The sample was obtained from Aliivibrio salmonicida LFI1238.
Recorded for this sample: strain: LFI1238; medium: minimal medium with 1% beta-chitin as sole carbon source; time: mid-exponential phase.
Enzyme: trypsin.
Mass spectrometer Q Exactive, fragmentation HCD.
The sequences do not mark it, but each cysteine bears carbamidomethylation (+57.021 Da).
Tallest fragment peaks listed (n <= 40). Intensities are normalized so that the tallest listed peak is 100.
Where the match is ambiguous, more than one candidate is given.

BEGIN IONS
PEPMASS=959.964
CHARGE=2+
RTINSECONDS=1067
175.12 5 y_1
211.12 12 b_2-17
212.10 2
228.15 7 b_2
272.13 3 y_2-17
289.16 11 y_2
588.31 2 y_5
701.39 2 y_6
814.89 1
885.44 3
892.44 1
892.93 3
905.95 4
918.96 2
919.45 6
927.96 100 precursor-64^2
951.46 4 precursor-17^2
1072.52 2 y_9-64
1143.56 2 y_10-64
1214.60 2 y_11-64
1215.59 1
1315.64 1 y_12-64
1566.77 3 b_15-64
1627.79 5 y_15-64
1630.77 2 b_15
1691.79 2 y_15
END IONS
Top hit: ARPNTTAACQM[Oxidation]LGLENR
Chance of being right: 0.90
Molecular formula: C76H131N27O27S2 | Bond coverage: 5 of 16 | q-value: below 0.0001 | Order not shown by the fragments: A1-R2, P3-M11, G13-E15